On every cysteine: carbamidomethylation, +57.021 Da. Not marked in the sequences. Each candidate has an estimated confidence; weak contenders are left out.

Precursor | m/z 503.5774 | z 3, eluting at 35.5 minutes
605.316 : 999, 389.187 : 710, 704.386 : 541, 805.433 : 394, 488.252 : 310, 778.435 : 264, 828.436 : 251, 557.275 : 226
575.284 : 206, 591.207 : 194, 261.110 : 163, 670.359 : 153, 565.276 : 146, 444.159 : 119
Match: NDTMELTVTDIEK
Match probability: 0.90
Modifications: none; Error: +1.8 ppm; Share of listed intensity explained: 48%; Backbone bonds with an ion: 4 of 12; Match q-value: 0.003
Peak assignments: 605.316 is y5, 704.386 is y6, 805.433 is y7, 591.207 is b5, 444.159 is b4-H2O

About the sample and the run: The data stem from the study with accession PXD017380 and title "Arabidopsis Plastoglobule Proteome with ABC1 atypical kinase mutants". Sample: Arabidopsis thaliana. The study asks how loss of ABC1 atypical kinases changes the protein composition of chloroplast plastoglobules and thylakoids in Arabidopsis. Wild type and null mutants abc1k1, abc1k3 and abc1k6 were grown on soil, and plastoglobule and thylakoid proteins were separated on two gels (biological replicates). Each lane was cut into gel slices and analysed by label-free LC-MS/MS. Sample details: strain: Col-0; time: 2.5 weeks growth; medium: soil, 16 hour photoperiod. The sample was digested using trypsin. Measured on Q Exactive.